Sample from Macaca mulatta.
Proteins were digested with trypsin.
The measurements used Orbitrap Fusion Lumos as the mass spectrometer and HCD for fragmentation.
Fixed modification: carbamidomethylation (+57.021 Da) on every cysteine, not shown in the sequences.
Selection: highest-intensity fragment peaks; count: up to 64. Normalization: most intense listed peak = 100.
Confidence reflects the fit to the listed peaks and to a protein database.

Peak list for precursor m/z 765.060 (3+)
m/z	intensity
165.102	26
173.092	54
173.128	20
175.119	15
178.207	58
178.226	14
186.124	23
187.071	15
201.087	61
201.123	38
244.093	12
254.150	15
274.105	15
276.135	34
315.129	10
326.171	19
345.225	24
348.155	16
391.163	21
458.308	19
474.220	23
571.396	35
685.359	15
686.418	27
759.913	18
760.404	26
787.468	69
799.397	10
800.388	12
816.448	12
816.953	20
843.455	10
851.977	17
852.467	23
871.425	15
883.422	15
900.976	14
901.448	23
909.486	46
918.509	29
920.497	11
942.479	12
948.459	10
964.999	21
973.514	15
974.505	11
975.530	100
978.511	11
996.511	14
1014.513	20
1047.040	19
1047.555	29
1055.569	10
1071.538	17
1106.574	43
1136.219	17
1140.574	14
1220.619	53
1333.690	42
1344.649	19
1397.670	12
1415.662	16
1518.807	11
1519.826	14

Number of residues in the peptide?
A total of 21 residues.

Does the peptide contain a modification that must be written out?
No reportable modification.

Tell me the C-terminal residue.
R, arginine.

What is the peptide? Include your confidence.
AEFQDALGKLNMGMTDLLGLR (0.99)

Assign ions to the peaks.
mz,ion
173.092,a2+
175.119,y1+
186.124,internal GK
187.071,internal DA
201.087,b2+
244.093,internal QD
276.135,internal FQ
315.129,internal QDA
345.225,y3+
348.155,b3+
391.163,internal FQD
458.308,y4+
571.396,y5+
686.418,y6+
759.913,y14++
787.468,y7+
816.448,y15++
816.953,y15++ M+1
843.455,y16-NH3++
851.977,y16++
900.976,y17-NH3++
909.486,y17++
918.509,y8+
942.479,b9-H2O+
964.999,y18-NH3++
973.514,y18++
975.530,y9+
1047.040,y19++
1106.574,y10+
1220.619,y11+
1333.690,y12+
1518.807,y14+

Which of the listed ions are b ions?
b2 and b3.